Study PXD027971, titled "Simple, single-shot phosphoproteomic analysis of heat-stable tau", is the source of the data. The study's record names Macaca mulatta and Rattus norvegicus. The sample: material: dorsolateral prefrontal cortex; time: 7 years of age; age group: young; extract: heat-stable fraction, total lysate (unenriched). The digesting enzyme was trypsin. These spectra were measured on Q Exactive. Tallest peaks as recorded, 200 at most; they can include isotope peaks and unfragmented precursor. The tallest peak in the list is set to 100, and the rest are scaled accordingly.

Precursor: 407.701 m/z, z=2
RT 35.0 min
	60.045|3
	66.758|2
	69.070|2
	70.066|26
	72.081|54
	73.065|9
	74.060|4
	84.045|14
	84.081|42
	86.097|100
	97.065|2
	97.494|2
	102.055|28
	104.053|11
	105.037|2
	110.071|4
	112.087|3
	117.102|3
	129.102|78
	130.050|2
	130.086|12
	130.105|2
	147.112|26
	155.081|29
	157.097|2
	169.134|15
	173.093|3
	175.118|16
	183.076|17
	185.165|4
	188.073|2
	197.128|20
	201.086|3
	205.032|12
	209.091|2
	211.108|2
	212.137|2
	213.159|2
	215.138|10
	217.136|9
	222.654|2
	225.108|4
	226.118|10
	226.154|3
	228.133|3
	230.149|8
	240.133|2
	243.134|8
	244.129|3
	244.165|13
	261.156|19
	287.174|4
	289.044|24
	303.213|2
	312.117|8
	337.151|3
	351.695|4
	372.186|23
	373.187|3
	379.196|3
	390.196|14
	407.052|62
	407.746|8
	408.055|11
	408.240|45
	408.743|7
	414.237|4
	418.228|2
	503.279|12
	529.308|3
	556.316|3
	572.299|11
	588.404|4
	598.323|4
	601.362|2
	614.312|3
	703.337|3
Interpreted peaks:
y1 +K	147.112
y2 +N	261.156
y3 +E	390.196
y4 +I	503.279
b2 +(-17.03)-QA	183.076
b3 +E	312.117
y1-H2O	129.102
y1-NH3	130.086
y2-NH3	244.129
y3-H2O	372.186
y4-H2O++	243.134
y5-H2O	614.312
a1	84.045
a2	155.081
imm K-NH3	84.081
imm L/I	86.097
imm E	102.055
y1-H2O isotope	130.105
y3-H2O isotope	373.187
Candidate peptides:
1. (-17.03)-QAEIENK [0.98]
Matched intensity: 47% | Cleavages seen: 5 of 6